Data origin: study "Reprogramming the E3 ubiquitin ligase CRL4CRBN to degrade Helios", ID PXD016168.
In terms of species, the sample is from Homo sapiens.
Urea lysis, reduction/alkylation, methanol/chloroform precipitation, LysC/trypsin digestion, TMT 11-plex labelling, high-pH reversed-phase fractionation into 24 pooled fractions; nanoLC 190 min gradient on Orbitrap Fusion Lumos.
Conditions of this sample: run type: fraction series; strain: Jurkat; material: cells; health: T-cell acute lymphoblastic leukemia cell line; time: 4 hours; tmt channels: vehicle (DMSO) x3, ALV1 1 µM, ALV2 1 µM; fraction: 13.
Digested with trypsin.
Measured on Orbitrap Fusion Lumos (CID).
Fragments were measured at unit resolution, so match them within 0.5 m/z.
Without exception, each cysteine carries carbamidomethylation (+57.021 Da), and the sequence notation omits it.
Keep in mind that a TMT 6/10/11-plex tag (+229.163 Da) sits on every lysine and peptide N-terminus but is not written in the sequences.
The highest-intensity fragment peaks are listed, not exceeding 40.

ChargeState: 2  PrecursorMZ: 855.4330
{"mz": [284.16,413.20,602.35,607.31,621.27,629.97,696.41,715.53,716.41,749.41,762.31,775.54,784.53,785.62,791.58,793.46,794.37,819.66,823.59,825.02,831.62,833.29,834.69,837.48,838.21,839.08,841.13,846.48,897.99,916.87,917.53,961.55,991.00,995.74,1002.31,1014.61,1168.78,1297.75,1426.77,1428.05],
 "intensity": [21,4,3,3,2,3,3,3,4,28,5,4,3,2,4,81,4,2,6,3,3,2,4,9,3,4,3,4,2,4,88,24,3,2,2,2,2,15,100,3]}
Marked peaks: b12 = 1426.77, b7 = 917.53, y8 = 793.46, b5 = 749.41, y10 = 961.55, y3 = 284.16, b11 = 1297.75, y8 isotope = 794.37, y4 = 413.20, y8-H2O = 775.54, y7 = 696.41, b4 = 602.35, b10 = 1168.78, b8 = 1014.61
Possible identities:
* DLSGFPAPPGEEPPA, 0.99
Monoisotopic mass: 1708.8511 Da
Precursor error: +0.2 ppm
Cleavages seen: 7 of 14
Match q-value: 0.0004
Species: Homo sapiens
Residues whose order the peaks leave open: D1-G4, P6-A7, P9-G10, P13-A15